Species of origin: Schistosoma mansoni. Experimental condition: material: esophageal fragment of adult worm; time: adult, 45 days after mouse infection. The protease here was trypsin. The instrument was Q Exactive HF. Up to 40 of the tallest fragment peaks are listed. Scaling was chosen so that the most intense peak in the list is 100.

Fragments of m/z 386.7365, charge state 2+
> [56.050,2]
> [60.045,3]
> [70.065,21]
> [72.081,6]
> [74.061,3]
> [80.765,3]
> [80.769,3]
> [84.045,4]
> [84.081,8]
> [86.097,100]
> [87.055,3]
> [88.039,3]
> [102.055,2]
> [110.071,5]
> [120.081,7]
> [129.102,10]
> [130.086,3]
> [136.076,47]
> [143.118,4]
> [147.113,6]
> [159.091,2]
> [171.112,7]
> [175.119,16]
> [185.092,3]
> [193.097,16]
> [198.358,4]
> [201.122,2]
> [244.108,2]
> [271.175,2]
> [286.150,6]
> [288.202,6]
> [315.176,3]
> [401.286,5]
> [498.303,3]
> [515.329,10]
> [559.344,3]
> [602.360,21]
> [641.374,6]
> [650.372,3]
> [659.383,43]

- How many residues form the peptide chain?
  7 residues.

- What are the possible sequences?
  LGSNLLR (secure)

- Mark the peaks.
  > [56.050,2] ?
> [60.045,3] Imm-S
> [70.065,21] ?
> [72.081,6] ?
> [74.061,3] ?
> [80.765,3] ?
> [80.769,3] ?
> [84.045,4] ?
> [84.081,8] ?
> [86.097,100] Imm-L/I
> [87.055,3] Imm-N
> [88.039,3] ?
> [102.055,2] ?
> [110.071,5] ?
> [120.081,7] ?
> [129.102,10] ?
> [130.086,3] ?
> [136.076,47] ?
> [143.118,4] a2
> [147.113,6] ?
> [159.091,2] ?
> [171.112,7] b2
> [175.119,16] y1
> [185.092,3] ?
> [193.097,16] ?
> [198.358,4] ?
> [201.122,2] ?
> [244.108,2] ?
> [271.175,2] y2-NH3
> [286.150,6] ?
> [288.202,6] y2
> [315.176,3] ?
> [401.286,5] y3
> [498.303,3] y4-NH3
> [515.329,10] y4
> [559.344,3] ?
> [602.360,21] y5
> [641.374,6] y6-H2O
> [650.372,3] ?
> [659.383,43] y6

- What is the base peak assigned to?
  m/z 86.097 is Imm-L/I: the immonium ion of leucine or isoleucine.

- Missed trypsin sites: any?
  It has none.

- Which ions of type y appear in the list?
  y1, y2, y3, y4, y5 and y6.